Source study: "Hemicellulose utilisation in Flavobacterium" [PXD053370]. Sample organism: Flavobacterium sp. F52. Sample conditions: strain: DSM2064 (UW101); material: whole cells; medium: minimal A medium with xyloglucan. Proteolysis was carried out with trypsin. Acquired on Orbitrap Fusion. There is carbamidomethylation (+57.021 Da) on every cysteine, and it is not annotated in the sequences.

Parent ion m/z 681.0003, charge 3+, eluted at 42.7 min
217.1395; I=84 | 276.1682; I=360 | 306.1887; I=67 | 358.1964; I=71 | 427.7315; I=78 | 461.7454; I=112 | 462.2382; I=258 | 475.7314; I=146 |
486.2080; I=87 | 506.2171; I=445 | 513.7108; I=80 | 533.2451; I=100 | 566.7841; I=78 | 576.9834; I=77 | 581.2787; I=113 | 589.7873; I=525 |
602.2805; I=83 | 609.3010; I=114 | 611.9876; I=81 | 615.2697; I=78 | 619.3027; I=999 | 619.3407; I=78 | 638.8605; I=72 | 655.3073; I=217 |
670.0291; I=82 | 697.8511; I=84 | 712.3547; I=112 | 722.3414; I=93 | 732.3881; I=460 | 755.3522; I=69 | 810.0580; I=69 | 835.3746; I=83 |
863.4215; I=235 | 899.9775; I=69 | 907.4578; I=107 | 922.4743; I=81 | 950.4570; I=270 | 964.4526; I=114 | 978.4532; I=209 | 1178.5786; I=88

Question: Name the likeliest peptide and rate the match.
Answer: LDEVDHQILDMLIDN[Deamidated]TR [near certain]

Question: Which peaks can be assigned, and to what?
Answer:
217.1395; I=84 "unassigned" | 276.1682; I=360 "y2" | 306.1887; I=67 "unassigned" | 358.1964; I=71 "unassigned" | 427.7315; I=78 "unassigned" | 461.7454; I=112 "unassigned" | 462.2382; I=258 "unassigned" | 475.7314; I=146 "b8++" |
486.2080; I=87 "unassigned" | 506.2171; I=445 "y4" | 513.7108; I=80 "unassigned" | 533.2451; I=100 "unassigned" | 566.7841; I=78 "unassigned" | 576.9834; I=77 "unassigned" | 581.2787; I=113 "b10-NH3++" | 589.7873; I=525 "b10++" |
602.2805; I=83 "y5-NH3" | 609.3010; I=114 "unassigned" | 611.9876; I=81 "unassigned" | 615.2697; I=78 "unassigned" | 619.3027; I=999 "y5" | 619.3407; I=78 "unassigned" | 638.8605; I=72 "unassigned" | 655.3073; I=217 "b11++" |
670.0291; I=82 "unassigned" | 697.8511; I=84 "unassigned" | 712.3547; I=112 "unassigned" | 722.3414; I=93 "unassigned" | 732.3881; I=460 "y6" | 755.3522; I=69 "unassigned" | 810.0580; I=69 "unassigned" | 835.3746; I=83 "unassigned" |
863.4215; I=235 "y7" | 899.9775; I=69 "unassigned" | 907.4578; I=107 "unassigned" | 922.4743; I=81 "unassigned" | 950.4570; I=270 "b8" | 964.4526; I=114 "y16++" | 978.4532; I=209 "y8" | 1178.5786; I=88 "unassigned"

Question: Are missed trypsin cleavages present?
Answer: Zero.

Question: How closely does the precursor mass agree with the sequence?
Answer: The calculated value is m/z 681.0017, and the resulting error is -2.1 ppm.